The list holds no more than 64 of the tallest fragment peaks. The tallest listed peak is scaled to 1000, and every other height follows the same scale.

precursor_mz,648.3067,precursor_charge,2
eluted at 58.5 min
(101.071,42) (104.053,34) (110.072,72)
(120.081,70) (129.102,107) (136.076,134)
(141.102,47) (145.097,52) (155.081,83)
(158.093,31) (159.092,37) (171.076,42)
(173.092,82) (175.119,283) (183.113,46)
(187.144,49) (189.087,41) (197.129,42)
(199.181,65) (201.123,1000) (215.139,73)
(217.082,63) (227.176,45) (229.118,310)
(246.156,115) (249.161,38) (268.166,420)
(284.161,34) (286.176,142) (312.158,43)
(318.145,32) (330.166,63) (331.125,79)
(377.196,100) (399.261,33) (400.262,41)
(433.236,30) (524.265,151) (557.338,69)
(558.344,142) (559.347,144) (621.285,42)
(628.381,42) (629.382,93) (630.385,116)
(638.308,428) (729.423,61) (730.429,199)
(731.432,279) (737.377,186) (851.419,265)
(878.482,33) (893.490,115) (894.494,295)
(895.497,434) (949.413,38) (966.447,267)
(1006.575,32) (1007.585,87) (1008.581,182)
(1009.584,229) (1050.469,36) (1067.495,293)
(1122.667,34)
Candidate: DLTDNVNFMAR (secure, 99%)
Modified residues: none
Elemental formula: C54H86N16O19S
Theoretical neutral mass: 1294.5976 Da
Share of listed intensity explained: 49%
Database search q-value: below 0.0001
Precursor neutral mass: 1294.599 Da
Residues whose order the peaks leave open: D1-L2
Fragment assignments: a2 201.123; y5 638.308; b2 229.118; y9 1067.495; y1 175.119; y8 966.447; y7 851.419; y6 737.377; y4 524.265; y2 246.156; y3 377.196; int TDN 331.125; int LT 215.139; immonium F 120.081; int TD 217.082; b3 330.166; int LT-28 187.144; b3-18 312.158; int LT-18 197.129; y5-17 621.285; int TD-28 189.087; y8-17 949.413; immonium M 104.053; y1-17 158.093

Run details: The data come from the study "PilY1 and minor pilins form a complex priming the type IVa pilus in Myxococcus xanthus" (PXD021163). Derived from Myxococcus xanthus DK 1622. The digest was prepared with trypsin. These spectra were measured on Q Exactive.